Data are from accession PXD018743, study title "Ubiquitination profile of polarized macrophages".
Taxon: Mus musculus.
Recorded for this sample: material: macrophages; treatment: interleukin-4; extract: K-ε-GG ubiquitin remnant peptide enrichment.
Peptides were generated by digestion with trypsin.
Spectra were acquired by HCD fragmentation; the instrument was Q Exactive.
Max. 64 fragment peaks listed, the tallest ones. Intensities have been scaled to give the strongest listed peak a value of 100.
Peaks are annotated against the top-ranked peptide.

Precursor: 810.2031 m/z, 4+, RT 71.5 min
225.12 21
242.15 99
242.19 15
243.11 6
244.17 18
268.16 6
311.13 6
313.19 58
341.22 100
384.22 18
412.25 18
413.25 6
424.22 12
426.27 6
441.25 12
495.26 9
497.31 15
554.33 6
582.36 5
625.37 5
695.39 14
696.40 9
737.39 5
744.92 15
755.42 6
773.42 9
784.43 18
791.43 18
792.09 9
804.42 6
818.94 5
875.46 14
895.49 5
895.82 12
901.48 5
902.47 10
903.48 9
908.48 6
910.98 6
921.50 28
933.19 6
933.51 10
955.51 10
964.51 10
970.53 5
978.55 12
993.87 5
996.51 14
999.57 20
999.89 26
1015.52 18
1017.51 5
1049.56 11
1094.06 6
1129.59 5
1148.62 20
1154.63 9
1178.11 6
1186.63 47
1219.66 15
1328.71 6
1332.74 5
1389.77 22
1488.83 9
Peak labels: y2 (244.17), y3 (341.22), y4 (412.25), y6 (582.36), y8 (784.43), y9 (921.50), y11 (1148.62), y12 (1219.66), y13 (1332.74), y14 (1389.77), y14²⁺ (695.39), y15 (1488.83), y15²⁺ (744.92), y17²⁺ (875.46), y18²⁺ (910.98), y20²⁺ (996.51), y24²⁺ (1186.63), y24³⁺ (791.43), y27³⁺ (895.49), y28³⁺ (933.19), y30³⁺ (999.57), b2 (242.15), b3 (313.19), b4 (441.25), b5 (554.33), b6 (625.37), b26²⁺ (1328.71), y18-NH3²⁺ (902.47), y20-CH4SO²⁺ (964.51), y23-NH3²⁺ (1129.59), y24-CH4SO²⁺ (1154.63), y24-NH3²⁺ (1178.11), b2-NH3 (225.12), b4-NH3 (424.22), a4 (413.25), internal LK (242.19), internal GNA (243.11), internal PGL (268.16), internal AQLA (384.22), internal QLAL (426.27), y27³⁺+i (895.82)
ID: IQAQLALKPGLIGNANM[+15.9949]VGLANLHAMGIAPPK
Posterior probability: 0.99
Mods: oxidation on M17 | Chemical formula: C144H245N41O39S2 | Calculated monoisotopic mass: 3236.7890 Da | Bonds covered: 20 of 31 | Protein: U4/U6 small nuclear ribonucleoprotein Prp3 (Prpf3, Q922U1) | Protein positions: 213-244 | Species: Mus musculus | Observed mass: 3236.783 Da